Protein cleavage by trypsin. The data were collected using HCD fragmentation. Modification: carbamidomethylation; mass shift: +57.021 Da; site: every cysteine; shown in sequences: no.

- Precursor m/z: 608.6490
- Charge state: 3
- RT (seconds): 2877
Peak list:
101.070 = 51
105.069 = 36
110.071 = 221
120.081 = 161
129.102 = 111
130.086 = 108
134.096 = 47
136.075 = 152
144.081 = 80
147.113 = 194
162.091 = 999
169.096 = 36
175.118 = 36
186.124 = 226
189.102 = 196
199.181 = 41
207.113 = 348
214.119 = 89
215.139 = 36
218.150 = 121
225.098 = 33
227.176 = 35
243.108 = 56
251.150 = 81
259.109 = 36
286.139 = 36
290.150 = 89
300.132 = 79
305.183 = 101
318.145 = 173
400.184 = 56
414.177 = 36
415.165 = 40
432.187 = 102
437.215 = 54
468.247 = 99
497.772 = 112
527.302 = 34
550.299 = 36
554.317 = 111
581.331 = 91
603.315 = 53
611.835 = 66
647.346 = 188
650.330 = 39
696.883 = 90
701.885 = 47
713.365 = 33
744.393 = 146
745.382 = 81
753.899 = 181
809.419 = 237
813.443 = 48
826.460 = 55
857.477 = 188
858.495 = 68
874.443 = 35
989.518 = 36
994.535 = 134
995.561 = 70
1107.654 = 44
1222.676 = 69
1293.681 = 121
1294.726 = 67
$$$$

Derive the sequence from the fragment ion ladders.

With m/z 608.6490 and charge 3+, the precursor has a neutral mass of 1822.925 Da.

y ions: C-terminus first, starting mass water plus a proton (19.018):
y1 147.113: +128.095 = K
y2 218.150: +71.037 = A
y3 305.183: +87.033 = S
y4 468.247: +163.064 = Y
y5 581.331: +113.084 = L/I
y6 744.393: +163.062 = Y
y7 857.477: +113.084 = L/I
y8 994.535: +137.058 = H
y? 1293.681: +299.146 = perhaps L/I + W (order unknown)
How far from the last y ion to MH+? 530.25 = a gap, not read here

Reading the b ions from the N-terminus, with a proton (1.007) as the start:
b2 318.145: +317.138 = perhaps M + W (order unknown)
b3 432.187: +114.042 = N

Between the cleavages of b 432.187 and y 1293.681, by the precursor mass: 99.07 = V

What the steps support is [317.138 Da]NV[299.146 Da]HLYLYSAK; they leave the rest open. Any L could be I.

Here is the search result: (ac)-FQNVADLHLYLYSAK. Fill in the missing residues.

- (ac)-FQ: calculated 317.138, observed 317.138
- ADL: calculated 299.148, observed 299.146
Total: 1822.925 Da calculated, 1822.925 Da from the precursor.

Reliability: 99%
Fragment annotation:
y(1)	147.113
y(2)	218.150
y(3)	305.183
y(4)	468.247
y(5)	581.331
y(6)	744.393
y(7)	857.477
y(8)	994.535
y(8)++	497.772
y(9)++	554.317
y(10)++	611.835
y(11)	1293.681
y(11)++	647.346
y(12)++	696.883
y(13)++	753.899
b(2)	318.145
b(3)	432.187
y(1)-H2O	129.102
y(1)-NH3	130.086
y(10)-NH3++	603.315
y(13)-NH3++	745.382
y(14)-NH3++	809.419
b(2)-H2O	300.132
b(3)-H2O	414.177
b(3)-NH3	415.165
a(1)	162.091
a(2)	290.150
int(NV-CO)	186.124
int(NV)	214.119
int(QN)	243.108
int(LH)	251.150
int(VAD)	286.139
int(NVAD)	400.184
int(ADLH)	437.215
int(LHLY)	527.302
imm. Q	101.070
imm. H	110.071
imm. F	120.081
imm. Y	136.075